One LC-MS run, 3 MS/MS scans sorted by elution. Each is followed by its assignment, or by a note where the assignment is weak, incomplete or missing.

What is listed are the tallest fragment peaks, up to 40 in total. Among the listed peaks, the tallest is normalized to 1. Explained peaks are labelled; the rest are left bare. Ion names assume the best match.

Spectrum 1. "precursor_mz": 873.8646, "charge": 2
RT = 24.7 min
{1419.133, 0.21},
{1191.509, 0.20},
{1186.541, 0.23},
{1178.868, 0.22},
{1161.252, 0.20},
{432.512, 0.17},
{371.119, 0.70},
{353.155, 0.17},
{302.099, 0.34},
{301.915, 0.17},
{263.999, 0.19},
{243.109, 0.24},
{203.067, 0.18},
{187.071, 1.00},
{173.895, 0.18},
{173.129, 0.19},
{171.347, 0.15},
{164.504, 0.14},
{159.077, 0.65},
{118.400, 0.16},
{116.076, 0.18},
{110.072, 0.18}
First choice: unassigned

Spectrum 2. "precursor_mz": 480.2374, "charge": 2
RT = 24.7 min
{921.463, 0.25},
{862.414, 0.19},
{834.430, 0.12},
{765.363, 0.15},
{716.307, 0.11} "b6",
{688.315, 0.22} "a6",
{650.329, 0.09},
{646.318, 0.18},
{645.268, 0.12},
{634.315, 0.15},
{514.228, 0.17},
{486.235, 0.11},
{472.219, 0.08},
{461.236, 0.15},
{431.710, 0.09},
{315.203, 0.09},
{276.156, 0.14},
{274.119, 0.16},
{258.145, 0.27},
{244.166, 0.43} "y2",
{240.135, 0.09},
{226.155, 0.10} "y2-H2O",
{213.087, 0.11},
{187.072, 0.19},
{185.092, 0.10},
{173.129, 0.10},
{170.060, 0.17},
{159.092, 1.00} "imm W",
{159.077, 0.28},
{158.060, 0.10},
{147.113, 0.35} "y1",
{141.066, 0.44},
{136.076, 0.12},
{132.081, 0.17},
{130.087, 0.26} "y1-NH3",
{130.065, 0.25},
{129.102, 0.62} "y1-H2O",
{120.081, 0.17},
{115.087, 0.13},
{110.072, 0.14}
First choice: WTEAMPPK
Estimated confidence: very low
Not ruled out: EAEEKEPK (very low)
Different peptides fit this precursor.

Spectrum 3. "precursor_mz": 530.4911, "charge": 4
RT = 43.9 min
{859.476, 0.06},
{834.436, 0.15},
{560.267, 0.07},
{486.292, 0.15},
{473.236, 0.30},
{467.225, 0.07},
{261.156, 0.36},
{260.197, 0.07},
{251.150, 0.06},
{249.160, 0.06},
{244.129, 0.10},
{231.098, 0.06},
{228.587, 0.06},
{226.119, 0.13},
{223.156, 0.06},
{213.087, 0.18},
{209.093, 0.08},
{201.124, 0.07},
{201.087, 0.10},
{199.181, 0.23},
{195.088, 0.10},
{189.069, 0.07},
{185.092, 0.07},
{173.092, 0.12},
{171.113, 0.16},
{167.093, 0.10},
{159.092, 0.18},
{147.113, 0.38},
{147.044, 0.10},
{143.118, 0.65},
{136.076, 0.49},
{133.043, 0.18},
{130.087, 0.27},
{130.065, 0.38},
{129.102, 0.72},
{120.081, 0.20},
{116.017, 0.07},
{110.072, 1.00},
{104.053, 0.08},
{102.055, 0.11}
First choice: not identified

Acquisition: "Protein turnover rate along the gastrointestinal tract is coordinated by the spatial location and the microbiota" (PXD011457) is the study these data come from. Organism of origin: Mus musculus. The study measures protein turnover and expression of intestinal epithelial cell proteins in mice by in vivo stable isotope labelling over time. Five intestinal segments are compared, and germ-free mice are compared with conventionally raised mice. Cleaved with trypsin. Fragmentation type: HCD.